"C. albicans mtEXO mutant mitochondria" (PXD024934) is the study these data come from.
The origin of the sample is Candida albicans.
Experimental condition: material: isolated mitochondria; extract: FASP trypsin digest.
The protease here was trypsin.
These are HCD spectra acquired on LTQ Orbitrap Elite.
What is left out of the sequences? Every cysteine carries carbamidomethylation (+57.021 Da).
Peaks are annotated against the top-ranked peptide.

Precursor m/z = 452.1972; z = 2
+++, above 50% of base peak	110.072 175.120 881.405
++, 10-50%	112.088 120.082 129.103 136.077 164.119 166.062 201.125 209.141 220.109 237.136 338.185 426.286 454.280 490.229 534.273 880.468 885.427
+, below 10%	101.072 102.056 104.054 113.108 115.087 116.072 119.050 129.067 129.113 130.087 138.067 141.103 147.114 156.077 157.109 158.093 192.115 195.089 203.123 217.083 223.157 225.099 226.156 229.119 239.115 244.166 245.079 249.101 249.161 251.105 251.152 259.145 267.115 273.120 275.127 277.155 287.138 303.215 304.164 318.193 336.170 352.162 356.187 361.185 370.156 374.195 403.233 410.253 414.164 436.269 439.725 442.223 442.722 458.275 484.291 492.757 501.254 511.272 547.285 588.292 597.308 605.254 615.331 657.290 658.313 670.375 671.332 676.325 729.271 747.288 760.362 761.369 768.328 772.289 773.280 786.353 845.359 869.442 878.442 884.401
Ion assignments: 175.120 = y1 +R, 361.185 = y3 +AD, 490.229 = y4 +E, 277.155 = b2 +IY, 414.164 = b3 +D[Cation:Na], 729.271 = b6 +EAD, 157.109 = y1-18, 158.093 = y1-17, 273.120 = y2-17, 772.289 = y6-18, 773.280 = y6-17, 259.145 = b2-18, 249.161 = a2, 102.056 = immonium E, 112.088 = immonium R-17, 129.113 = immonium R, 136.077 = immonium Y
Putative peptide: IYDEADR + a sodium ion in place of a proton (+21.982 Da) (site open) - strong
Protein: ATP-dependent RNA helicase MSS116, mitochondrial (MSS116, Q5APM7)
Location: 240-246
Precursor neutral mass: 902.380 Da